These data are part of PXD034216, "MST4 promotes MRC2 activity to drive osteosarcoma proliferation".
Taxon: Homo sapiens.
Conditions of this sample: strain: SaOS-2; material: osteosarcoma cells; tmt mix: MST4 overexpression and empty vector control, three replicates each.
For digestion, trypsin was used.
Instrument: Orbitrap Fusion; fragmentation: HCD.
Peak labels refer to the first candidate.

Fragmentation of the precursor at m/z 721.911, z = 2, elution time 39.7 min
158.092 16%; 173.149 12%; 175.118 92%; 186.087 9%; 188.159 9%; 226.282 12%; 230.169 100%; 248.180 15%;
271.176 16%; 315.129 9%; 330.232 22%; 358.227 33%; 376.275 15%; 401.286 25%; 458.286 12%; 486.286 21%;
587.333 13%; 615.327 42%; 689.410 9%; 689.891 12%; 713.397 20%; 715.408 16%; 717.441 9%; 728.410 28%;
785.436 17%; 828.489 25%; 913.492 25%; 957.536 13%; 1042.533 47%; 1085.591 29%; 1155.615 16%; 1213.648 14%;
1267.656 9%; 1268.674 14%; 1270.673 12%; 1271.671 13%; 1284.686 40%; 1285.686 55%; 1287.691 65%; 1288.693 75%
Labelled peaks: [(158.09, "y1-NH3"), (175.12, "y1"), (186.09, "internal-GQ"), (230.17, "cleaved tag"), (271.18, "y2-NH3"), (315.13, "internal-GQE"), (330.23, "a1"), (358.23, "b1"), (401.29, "y3"), (458.29, "a2"), (486.29, "b2"), (587.33, "a3"), (615.33, "b3"), (713.40, "p-NH3^2"), (715.41, "y6"), (728.41, "b4"), (785.44, "b5"), (828.49, "y7"), (913.49, "b6"), (957.54, "y8"), (1042.53, "b7"), (1085.59, "y9"), (1155.62, "b8")]
Candidate peptides: {"[TMT6plex]-QQELGQELLR": "99%"}
Mods: a TMT 6/10/11-plex tag on the N-terminus | Monoisotopic mass: 1441.8092 Da | Share of listed intensity explained: 62% | From protein: Alpha-ketoglutarate-dependent dioxygenase alkB homolog 4 (ALKBH4, Q9NXW9) | Taxon: Homo sapiens | Precursor neutral mass: 1441.807 Da | Residues whose order the peaks leave open: none